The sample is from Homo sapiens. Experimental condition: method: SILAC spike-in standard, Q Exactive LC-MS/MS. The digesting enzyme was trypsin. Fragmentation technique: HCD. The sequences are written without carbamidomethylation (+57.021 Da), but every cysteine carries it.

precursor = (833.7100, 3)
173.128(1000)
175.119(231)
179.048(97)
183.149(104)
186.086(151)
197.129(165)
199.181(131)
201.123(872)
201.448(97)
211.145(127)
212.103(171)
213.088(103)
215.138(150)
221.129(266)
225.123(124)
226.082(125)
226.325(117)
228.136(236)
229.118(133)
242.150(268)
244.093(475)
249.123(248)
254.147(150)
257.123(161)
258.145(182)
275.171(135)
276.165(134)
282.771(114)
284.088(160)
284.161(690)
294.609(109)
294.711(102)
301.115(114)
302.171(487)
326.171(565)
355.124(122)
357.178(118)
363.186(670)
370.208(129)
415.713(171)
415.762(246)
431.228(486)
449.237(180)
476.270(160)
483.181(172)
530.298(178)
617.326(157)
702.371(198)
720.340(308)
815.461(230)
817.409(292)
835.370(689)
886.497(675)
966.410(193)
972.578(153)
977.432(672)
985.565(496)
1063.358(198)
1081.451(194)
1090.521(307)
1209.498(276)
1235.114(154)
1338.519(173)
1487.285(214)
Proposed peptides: {"SLTFVQAGQDLEENMDEDISEK as its M+1 isotope": 0.35, "SLTFVQAGQ(+0.98)DLEENMDEDISEK": 0.30, "SLTFVQ(+0.98)AGQDLEENMDEDISEK": 0.25}
From protein: NudC domain-containing protein 1 (NUDCD1, Q96RS6)
Taxon: Homo sapiens
Precursor neutral mass: 2498.108 Da (M+1 peak)
Assignments for the first candidate: a2 173.128, b2 201.123, internal QAG 257.123, y2-H2O 258.145, b3-H2O 284.161, internal GQD 301.115, b3 302.171, internal QDL 357.178, y3 363.186, b4-H2O 431.228, b4 449.237, y4 476.270, b5-H2O 530.298, y6 720.340, y7 835.370, y8 966.410, y10 1209.498, y11 1338.519